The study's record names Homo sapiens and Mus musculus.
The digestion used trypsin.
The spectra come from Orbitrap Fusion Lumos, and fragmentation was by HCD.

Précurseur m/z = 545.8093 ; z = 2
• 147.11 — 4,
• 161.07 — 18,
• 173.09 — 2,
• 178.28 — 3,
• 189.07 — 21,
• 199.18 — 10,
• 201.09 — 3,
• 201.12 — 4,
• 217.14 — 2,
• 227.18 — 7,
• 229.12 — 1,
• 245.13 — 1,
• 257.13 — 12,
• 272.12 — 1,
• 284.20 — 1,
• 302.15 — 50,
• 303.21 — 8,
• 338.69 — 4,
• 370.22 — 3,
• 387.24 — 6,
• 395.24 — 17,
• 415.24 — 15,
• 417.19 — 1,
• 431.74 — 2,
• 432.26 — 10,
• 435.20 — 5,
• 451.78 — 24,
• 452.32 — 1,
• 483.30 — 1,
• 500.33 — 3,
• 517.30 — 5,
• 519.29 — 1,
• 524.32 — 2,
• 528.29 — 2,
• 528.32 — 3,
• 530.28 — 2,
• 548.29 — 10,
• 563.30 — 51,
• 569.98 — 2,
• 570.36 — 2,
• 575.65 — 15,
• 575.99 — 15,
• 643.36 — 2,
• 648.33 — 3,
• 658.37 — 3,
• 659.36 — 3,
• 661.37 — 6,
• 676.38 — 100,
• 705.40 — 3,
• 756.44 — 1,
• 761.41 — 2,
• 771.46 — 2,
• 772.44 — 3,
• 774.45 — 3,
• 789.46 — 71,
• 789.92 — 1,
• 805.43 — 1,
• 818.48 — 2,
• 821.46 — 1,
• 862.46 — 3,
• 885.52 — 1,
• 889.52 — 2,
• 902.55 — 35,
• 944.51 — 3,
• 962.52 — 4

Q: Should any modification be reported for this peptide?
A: No, there is none to report.

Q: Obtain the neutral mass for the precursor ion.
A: With 1.00728 as the proton mass, (m/z − 1.00728) × 2 = 1089.604 Da.

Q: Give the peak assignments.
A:
y1 +K: 147.11
y2 +R: 303.21
y3 +E: 432.26
y4 +M: 563.30
y5 +L: 676.38
y5^2: 338.69
y6 +L: 789.46
y6^2: 395.24
y7 +L: 902.55
y7^2: 451.78
y8^2 +M: 517.30
b2 +GM: 189.07
b3 +L: 302.15
b4 +L: 415.24
b5 +L: 528.32
b8 +MER: 944.51
y5-H2O: 658.37
y6-H2O: 771.46
y6-NH3: 772.44
y7-NH3: 885.52
a2: 161.07
a4: 387.24
a5: 500.33
internal LL-CO: 199.18
internal ML-CO: 217.14
internal LL: 227.18
internal ML: 245.13
internal MER: 417.19
internal LMER: 530.28

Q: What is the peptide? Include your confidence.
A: GMLLLMERK
Match probability: 99%
Likely co-fragmented peptide: AEAISLQMVK (2+, m/z 545.30): b2 201.09, b3 272.12, y6 705.40, y7 818.48, y8 889.52